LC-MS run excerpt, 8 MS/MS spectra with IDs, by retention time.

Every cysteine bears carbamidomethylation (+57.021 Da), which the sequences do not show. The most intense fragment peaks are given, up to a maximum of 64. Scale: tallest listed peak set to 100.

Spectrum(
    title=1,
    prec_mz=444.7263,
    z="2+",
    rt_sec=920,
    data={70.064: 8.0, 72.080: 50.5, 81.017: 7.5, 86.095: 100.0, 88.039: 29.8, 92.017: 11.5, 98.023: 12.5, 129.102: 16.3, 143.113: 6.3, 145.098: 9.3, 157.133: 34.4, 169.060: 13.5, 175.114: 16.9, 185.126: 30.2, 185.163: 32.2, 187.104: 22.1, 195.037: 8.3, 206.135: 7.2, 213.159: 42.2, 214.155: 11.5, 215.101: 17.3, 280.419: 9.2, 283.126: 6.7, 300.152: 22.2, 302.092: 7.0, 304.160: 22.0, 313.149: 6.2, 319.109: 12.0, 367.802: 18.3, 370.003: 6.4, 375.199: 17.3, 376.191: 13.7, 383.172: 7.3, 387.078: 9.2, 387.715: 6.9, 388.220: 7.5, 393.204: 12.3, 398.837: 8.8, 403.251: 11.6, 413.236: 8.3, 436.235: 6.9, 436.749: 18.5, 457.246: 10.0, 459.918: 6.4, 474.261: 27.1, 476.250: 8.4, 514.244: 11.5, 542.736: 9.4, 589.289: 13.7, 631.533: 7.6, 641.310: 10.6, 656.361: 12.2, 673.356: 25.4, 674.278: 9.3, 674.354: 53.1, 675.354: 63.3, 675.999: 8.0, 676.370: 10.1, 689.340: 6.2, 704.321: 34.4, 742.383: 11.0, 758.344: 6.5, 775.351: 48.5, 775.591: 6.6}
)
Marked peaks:
imm V	72.080
imm L/I	86.095
imm D	88.039
a2	157.133
b2	185.126
b3	300.152
y2	304.160
y3	375.199
y4-NH3	457.246
y4	474.261
b5	514.244
y5	589.289
y6	704.321
y7	775.351
Interpretation: IADDVAER [confident, 99%]
Share of listed intensity explained: 40% | Precursor neutral mass: 887.438 Da

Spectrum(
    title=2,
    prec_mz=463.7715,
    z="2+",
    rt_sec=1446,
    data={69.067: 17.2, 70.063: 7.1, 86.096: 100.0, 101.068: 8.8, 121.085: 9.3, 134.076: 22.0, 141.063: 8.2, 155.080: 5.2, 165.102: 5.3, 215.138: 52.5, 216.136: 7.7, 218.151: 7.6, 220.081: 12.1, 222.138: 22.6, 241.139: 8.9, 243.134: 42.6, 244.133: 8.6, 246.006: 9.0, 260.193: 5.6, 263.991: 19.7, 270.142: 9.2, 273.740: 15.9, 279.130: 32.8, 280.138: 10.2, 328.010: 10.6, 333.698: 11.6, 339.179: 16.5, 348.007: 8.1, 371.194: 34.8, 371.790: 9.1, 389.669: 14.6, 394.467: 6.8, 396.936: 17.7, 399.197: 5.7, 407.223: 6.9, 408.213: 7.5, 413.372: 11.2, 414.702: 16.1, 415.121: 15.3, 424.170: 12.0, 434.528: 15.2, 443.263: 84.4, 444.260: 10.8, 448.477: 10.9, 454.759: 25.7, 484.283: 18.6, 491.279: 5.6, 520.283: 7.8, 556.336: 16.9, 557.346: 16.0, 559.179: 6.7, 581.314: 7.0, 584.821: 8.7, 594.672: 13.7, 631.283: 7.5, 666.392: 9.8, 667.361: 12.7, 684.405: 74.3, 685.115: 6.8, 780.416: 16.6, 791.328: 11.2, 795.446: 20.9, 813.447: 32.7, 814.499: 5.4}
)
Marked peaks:
imm P	70.063
imm L/I	86.096
a2	215.138
y2	218.151
y4 2+	222.138
b2	243.134
b3	371.194
y7 2+	407.223
y4	443.263
precursor-H2O 2+	454.759
b4	484.283
y5	556.336
y6	684.405
b7	780.416
y7-H2O	795.446
y7	813.447
Interpretation: IEQIPQAK [confident, 99%]
Share of listed intensity explained: 51% | Precursor neutral mass: 925.528 Da

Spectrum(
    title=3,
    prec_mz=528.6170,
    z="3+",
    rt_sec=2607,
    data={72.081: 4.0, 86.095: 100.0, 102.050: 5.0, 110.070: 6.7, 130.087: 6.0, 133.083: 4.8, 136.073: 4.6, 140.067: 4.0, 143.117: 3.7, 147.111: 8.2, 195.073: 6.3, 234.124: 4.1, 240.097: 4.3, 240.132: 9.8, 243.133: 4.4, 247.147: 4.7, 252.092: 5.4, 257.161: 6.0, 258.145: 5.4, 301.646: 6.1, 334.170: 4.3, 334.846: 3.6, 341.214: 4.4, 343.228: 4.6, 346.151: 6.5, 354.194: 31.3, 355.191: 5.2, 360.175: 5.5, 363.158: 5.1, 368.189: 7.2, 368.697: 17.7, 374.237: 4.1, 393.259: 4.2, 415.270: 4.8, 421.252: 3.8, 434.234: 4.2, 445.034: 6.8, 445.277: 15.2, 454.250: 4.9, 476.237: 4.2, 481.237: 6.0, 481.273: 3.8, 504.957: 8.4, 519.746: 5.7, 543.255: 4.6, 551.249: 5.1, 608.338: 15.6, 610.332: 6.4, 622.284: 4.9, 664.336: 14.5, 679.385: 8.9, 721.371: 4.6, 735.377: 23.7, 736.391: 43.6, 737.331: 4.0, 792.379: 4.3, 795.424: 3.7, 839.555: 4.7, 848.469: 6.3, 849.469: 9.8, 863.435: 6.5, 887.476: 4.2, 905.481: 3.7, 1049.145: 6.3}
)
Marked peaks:
imm V	72.081
imm L/I	86.095
imm H	110.070
y1-NH3	130.087
imm Y	136.073
y1	147.111
y2-H2O	257.161
y2-NH3	258.145
b7 2+	368.189
y7 2+	368.697
y3	374.237
a4	393.259
b4	421.252
y4	445.277
y5	608.338
b6	664.336
y6	679.385
b7	735.377
y7	736.391
b8	848.469
y8	849.469
b9-H2O	887.476
b9	905.481
Interpretation: IAVHNEALGAYAVQK [fairly confident, 90%]
Share of listed intensity explained: 58% | Precursor neutral mass: 1582.829 Da

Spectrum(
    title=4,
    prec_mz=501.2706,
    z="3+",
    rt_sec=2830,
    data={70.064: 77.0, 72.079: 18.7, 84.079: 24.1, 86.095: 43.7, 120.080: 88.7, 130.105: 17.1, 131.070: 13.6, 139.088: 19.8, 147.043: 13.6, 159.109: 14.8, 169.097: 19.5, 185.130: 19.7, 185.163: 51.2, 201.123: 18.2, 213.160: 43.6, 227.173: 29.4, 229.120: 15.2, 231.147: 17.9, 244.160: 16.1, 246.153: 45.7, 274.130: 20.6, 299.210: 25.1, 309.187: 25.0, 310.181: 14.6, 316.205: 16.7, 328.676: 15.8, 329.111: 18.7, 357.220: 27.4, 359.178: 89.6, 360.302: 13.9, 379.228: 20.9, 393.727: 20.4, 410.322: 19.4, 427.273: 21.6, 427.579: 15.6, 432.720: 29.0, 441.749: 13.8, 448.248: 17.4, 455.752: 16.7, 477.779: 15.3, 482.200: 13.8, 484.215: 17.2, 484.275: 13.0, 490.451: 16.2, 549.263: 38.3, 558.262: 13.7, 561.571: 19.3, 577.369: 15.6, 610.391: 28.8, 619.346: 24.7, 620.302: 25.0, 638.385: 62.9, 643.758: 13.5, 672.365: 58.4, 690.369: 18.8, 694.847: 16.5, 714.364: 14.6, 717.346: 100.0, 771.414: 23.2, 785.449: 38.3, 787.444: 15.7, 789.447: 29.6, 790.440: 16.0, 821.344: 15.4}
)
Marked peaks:
imm P	70.064
imm L/I	86.095
imm F	120.080
int PA	169.097
y2	246.153
b3	299.210
y7 2+	359.178
b4-NH3	379.228
y8 2+	432.720
b8 2+	441.749
y5	549.263
a6	610.391
y6	620.302
b6	638.385
y7	717.346
b7	785.449
Interpretation: LGKPEIFPASTDAR [fairly confident, 90%]
Share of listed intensity explained: 44% | Precursor neutral mass: 1500.790 Da

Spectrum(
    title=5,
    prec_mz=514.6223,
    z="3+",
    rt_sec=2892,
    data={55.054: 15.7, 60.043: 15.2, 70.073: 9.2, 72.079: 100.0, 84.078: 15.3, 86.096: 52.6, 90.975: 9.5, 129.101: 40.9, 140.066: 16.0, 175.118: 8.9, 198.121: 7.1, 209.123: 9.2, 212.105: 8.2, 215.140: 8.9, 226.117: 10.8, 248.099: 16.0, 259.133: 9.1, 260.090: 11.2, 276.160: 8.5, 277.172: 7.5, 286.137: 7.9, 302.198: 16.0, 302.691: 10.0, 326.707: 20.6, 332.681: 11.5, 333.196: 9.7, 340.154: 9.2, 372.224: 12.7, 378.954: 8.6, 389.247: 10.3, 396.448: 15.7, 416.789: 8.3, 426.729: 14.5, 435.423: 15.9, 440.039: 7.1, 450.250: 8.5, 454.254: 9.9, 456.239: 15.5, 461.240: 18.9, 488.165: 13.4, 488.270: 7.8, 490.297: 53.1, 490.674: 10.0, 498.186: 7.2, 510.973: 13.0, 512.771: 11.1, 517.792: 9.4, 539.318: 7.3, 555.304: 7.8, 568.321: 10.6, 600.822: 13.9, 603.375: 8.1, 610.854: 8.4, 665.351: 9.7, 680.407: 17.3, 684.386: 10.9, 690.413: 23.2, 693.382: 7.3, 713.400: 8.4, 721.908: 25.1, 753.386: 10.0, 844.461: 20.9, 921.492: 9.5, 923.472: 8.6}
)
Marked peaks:
imm S	60.043
imm V	72.079
imm L/I	86.096
a2	129.101
y1	175.118
int IT	215.140
int PGA	226.117
y2-NH3	259.133
y2	276.160
int LGD	286.137
y5 2+	302.198
y3-NH3	372.224
y3	389.247
b10 2+	426.729
b11-H2O 2+	461.240
y9 2+	488.270
y4	490.297
b12-H2O 2+	517.792
y12 2+	600.822
y5	603.375
b8	680.407
b15 2+	684.386
y6	690.413
y14 2+	693.382
y15-NH3 2+	713.400
y15 2+	721.908
y8-H2O	844.461
b11-H2O	921.492
Interpretation: VGGKPGALGDSITLTR [fairly confident, 90%]
Share of listed intensity explained: 58% | Precursor neutral mass: 1540.845 Da

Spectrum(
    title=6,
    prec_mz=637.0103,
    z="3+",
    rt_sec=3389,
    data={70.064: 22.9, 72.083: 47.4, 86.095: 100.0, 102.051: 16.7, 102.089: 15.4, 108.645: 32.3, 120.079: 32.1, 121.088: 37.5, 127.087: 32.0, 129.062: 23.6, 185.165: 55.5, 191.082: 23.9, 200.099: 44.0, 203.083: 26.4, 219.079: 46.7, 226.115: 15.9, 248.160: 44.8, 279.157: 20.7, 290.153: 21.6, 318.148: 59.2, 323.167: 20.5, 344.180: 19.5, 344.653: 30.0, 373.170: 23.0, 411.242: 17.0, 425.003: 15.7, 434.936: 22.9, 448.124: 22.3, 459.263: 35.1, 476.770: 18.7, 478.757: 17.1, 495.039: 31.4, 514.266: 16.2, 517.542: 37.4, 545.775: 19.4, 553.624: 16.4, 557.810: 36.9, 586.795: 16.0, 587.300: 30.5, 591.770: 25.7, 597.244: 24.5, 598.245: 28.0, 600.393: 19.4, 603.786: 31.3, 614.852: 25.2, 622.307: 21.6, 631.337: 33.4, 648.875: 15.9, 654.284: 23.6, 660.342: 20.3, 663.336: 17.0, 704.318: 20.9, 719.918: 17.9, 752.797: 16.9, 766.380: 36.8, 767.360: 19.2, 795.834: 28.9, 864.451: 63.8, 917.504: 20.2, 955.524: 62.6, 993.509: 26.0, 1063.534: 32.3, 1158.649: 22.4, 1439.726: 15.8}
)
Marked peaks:
imm P	70.064
imm V	72.083
imm L/I	86.095
a2	185.165
y2	248.160
b6-NH3 2+	323.167
int ELT	344.180
b9 2+	459.263
precursor-NH3 3+	631.337
b14-NH3 2+	766.380
y7	864.451
b9	917.504
y9	1063.534
Interpretation: VISHPQALAQCELTLTK [fairly confident, 90%]
Share of listed intensity explained: 29% | Precursor neutral mass: 1908.009 Da

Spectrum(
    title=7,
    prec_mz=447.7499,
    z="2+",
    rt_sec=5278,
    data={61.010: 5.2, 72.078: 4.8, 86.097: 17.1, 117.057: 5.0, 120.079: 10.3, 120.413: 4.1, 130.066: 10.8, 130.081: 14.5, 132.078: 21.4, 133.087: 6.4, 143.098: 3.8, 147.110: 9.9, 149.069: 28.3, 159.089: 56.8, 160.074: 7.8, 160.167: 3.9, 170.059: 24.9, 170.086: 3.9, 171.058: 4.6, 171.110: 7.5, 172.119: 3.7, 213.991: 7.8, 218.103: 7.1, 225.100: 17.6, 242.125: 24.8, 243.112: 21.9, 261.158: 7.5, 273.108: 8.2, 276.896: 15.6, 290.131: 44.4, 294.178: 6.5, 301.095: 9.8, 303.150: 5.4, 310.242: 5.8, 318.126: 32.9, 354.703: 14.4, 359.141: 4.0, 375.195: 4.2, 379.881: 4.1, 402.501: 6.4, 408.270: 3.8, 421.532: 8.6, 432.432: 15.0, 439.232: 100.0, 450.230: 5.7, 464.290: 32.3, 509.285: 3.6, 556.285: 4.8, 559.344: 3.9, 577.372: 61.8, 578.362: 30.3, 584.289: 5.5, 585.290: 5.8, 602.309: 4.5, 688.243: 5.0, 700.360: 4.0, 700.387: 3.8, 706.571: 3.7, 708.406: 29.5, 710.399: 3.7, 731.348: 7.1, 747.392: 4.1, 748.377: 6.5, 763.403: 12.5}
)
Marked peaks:
imm L/I	86.097
imm F	120.079
y1	147.110
imm W	159.089
int LG	171.110
int LF	261.158
a2	290.131
y2	294.178
b2	318.126
y6 2+	354.703
precursor-NH3 2+	439.232
y4	464.290
y5	577.372
y6	708.406
b6	748.377
Interpretation: WMLGLFK [fairly confident, 95%]
Share of listed intensity explained: 50% | Precursor neutral mass: 893.485 Da

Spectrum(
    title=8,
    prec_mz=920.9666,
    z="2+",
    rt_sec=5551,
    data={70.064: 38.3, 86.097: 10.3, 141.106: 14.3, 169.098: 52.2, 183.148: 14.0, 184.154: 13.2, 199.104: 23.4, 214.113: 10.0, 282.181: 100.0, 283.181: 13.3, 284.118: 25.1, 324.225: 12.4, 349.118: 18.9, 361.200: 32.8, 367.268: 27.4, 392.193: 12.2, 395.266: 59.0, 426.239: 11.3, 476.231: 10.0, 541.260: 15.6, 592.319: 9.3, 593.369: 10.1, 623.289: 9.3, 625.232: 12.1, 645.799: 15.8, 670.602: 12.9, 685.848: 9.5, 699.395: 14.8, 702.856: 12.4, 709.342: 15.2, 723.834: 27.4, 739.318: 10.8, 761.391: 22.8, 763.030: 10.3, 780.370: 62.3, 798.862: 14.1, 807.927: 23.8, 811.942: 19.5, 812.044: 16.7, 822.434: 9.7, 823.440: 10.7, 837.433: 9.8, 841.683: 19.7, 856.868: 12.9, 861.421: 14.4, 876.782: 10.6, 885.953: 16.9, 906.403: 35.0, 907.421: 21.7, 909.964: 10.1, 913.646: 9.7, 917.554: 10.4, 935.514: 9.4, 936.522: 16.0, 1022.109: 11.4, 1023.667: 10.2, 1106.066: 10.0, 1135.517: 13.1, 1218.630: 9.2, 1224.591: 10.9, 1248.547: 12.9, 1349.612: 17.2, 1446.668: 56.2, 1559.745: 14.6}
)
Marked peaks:
imm P	70.064
imm L/I	86.097
b2	169.098
b3	282.181
int PIL	324.225
y2	361.200
a4	367.268
b4	395.266
y3	476.231
int PTNDL	541.260
b6	593.369
y4	623.289
y12 2+	723.834
y13 2+	780.370
b8	822.434
y7	906.403
b9	935.514
b12	1218.630
y10	1248.547
y11	1349.612
y12	1446.668
y13	1559.745
Interpretation: APILPTNDLPADFDWR [confident, 99%]
Share of listed intensity explained: 52% | Precursor neutral mass: 1839.919 Da

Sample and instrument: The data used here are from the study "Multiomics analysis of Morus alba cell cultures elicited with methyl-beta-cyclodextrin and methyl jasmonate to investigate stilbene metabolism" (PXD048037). The specimen is from Morus alba. Conditions of this sample: material: suspension culture cells; extract: total protein, phenol extraction, tryptic digest. The digest was prepared with trypsin. Data were collected with CID fragmentation on 6550 iFunnel Q-TOF LC/MS.